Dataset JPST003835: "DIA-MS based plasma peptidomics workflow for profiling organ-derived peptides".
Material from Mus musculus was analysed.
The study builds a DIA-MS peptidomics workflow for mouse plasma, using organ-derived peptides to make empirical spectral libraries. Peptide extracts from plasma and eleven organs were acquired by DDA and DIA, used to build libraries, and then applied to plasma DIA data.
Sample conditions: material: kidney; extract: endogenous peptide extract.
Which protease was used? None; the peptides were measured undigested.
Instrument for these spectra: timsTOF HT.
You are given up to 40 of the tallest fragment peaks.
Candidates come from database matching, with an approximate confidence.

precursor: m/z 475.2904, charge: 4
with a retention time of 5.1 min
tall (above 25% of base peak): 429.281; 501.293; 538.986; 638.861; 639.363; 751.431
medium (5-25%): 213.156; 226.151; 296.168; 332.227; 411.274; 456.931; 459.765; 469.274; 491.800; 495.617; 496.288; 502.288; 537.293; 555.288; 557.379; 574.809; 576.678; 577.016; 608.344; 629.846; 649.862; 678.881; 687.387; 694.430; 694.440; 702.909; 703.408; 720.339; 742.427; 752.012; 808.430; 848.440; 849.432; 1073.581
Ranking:
1) AVLLPKKTESHHKPKGK: firm
Modifications: none; Chemical formula: C86H148N26O22; Theoretical neutral mass: 1897.1262 Da; Precursor mass error: +3.3 ppm; Share of listed intensity explained: 71%; Bond coverage: 11 of 16; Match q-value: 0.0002; Precursor neutral mass: 1897.132 Da; Order not shown by the fragments: A1-V2, T8-E9, S10-H11, K15-K17
Explained peaks: {"y(3)": 332.227, "y(4)": 429.281, "y(5)": 557.379, "y(6)": 694.440, "y(8)²⁺": 459.765, "y(10)²⁺": 574.809, "y(11)²⁺": 638.861, "y(12)²⁺": 702.909, "y(13)²⁺": 751.431, "y(13)³⁺": 501.293, "y(14)³⁺": 538.986, "y(15)³⁺": 576.678, "y(4)-H2O": 411.274, "y(11)-H2O²⁺": 629.846, "y(13)-H2O²⁺": 742.427, "y(15)³⁺+i": 577.016, "y(11)²⁺+i": 639.363, "y(12)²⁺+i": 703.408}